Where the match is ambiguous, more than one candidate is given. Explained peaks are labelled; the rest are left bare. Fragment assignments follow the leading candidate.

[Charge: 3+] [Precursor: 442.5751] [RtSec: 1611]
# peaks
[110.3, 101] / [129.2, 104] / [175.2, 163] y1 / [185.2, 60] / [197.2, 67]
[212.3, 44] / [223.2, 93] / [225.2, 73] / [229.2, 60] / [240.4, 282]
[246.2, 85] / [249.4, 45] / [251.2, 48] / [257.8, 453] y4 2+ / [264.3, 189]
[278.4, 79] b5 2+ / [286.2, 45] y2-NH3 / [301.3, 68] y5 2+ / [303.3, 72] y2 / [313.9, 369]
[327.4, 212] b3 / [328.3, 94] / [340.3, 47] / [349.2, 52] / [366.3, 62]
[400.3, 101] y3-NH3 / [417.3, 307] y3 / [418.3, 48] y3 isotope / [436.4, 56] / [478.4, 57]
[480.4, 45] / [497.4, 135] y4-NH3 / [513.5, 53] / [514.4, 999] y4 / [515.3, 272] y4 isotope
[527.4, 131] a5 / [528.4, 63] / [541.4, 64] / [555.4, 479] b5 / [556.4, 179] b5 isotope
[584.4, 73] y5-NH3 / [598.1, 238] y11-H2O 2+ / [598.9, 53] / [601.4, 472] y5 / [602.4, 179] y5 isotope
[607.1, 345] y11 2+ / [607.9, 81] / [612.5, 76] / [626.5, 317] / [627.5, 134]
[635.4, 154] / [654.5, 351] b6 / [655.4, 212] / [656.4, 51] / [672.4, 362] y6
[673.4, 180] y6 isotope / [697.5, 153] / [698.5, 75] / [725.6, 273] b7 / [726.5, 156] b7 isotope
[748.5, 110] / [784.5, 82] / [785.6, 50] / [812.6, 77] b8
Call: IGRPMVASPNQR [99%]
Chemical formula: C55H96N20O16S; Theoretical neutral mass: 1324.7034 Da; Mass error: +0.1 ppm; Protein: Isoform 6 of Ankyrin repeat and KH domain-containing protein 1 (ANKHD1, Q8IWZ3-6); Position in protein: 2549-2560; Order taken from the database: G2-R3, P4-M5

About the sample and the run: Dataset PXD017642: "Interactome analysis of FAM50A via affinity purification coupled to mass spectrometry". Biological source: Homo sapiens. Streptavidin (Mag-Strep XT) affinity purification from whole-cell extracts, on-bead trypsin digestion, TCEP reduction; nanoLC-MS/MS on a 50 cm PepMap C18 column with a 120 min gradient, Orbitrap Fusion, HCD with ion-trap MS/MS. Experimental condition: strain: HEK-293T/17; material: cells, whole-cell extract; extract: streptavidin affinity purification, on-bead tryptic digest. Proteolysis: trypsin. Measured on Orbitrap Fusion (HCD). Fragment m/z values are accurate only to about 0.5.